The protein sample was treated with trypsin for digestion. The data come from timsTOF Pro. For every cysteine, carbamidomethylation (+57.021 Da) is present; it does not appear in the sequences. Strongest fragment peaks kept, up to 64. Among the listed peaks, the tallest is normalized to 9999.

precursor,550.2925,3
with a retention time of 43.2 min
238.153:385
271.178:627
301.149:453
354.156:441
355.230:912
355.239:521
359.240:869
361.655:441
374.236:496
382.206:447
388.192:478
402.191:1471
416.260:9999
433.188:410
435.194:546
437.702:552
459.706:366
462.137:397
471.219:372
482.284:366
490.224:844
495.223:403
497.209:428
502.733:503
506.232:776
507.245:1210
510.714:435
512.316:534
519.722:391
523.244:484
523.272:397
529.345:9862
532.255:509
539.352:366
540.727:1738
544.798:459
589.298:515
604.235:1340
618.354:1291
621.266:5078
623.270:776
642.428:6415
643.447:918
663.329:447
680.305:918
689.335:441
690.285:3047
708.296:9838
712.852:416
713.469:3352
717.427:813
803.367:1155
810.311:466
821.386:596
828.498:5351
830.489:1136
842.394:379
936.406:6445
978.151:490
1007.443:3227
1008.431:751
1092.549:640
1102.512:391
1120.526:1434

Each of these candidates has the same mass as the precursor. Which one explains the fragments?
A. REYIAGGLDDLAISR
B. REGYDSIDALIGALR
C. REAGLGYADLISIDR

B
Looking at matched b and y ions, we get 0 for A, 13 for B and 0 for C.

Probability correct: 99%
Fragment matches: 271.178 y2-NH3+ | 359.240 y3+ | 402.191 b7-H2O++ | 416.260 y4+ | 459.706 b8-H2O++ | 495.223 b9-H2O++ | 506.232 b4+ | 512.316 y5-NH3+ | 529.345 y5+ | 604.235 b5-NH3+ | 621.266 b5+ | 642.428 y6+ | 690.285 b6-H2O+ | 708.296 b6+ | 713.469 y7+ | 803.367 b7-H2O+ | 821.386 b7+ | 828.498 y8+ | 936.406 b8+ | 1007.443 b9+ | 1102.512 b10-H2O+ | 1120.526 b10+